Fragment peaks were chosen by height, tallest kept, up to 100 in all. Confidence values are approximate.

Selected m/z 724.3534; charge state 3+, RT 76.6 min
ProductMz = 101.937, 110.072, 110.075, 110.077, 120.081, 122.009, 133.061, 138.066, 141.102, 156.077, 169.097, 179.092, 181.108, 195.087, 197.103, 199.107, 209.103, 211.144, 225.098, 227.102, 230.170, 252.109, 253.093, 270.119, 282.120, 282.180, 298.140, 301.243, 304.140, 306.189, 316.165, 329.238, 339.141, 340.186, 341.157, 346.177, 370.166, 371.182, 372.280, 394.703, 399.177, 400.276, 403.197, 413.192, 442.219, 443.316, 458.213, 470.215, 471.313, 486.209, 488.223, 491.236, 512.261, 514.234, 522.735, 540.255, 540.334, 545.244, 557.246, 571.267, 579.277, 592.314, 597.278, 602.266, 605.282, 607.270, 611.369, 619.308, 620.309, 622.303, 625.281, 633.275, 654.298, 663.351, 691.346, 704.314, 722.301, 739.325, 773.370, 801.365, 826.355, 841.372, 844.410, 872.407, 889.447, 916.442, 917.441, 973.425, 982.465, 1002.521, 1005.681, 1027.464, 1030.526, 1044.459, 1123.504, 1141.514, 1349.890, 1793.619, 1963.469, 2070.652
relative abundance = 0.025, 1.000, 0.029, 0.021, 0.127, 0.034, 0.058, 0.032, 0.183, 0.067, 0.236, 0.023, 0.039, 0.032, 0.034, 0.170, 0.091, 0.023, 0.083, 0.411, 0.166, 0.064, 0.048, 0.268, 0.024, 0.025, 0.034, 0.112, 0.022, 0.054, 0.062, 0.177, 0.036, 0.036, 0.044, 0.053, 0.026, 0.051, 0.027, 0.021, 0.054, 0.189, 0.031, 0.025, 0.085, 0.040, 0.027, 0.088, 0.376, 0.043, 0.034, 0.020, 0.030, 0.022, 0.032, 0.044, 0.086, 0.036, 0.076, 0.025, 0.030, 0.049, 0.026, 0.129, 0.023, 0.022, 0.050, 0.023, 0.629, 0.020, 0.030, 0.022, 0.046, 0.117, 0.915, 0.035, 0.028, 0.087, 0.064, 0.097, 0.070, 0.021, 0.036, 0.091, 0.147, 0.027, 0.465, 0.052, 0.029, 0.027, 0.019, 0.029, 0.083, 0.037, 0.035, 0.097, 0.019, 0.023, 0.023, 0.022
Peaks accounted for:
- y1, 133.061
- y2, 270.119
- y3, 341.157
- y4, 488.223
- y5, 545.244
- y6, 602.266
- y7, 739.325
- y7 2+, 370.166
- y8, 826.355
- y9, 973.425
- y10, 1044.459
- y10 2+, 522.735
- y11, 1141.514
- y11 2+, 571.267
- b1, 329.238
- b2, 400.276
- b3, 471.313
- b4, 620.309
- b5, 691.346
- b7, 917.441
- b8, 1030.526
- y2-H2O, 252.109
- y2-NH3, 253.093
- y4-H2O, 470.215
- y7-NH3, 722.301
- y11-H2O, 1123.504
- a1, 301.243
- a2, 372.280
- a3, 443.316
- a4, 592.314
- a5, 663.351
- a7, 889.447
- int(AP-CO), 141.102
- int(AP), 169.097
- int(AH-CO), 181.108
- int(HG), 195.087
- int(SH-CO), 197.103
- int(PE-CO), 199.107
- int(AH), 209.103
- int(LP), 211.144
- int(SH), 225.098
- int(PE), 227.102
- int(SHG), 282.120
- int(LPA), 282.180
- int(APE), 298.140
- int(PAF), 316.165
- int(SHGG), 339.141
- int(PEL), 340.186
- int(HGGF), 399.177
- int(PAFS), 403.197
- int(GFAH), 413.192
- int(PAFSH), 540.255
- int(PAFSHG), 597.278
- Imm-H, 110.072
- Imm-F, 120.081
- cleaved tag, 230.170
Best match: [TMT6plex]-VAAC[Methylthio]APELPAFSHGGFAHN [0.99]
Precursor error: +4.3 ppm; Share of listed intensity explained: 82%; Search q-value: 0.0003; Protein's organism: Oryctolagus cuniculus

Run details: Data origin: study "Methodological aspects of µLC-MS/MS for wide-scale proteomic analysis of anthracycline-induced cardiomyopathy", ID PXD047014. This one is from Oryctolagus cuniculus. Sample details: strain: New Zealand White; material: left ventricular myocardium; tmt channels: daunorubicin-treated and saline control, 3 animals each. Protein digestion was performed with trypsin. The peptide ions were fragmented by HCD; the mass spectrometer was Q Exactive.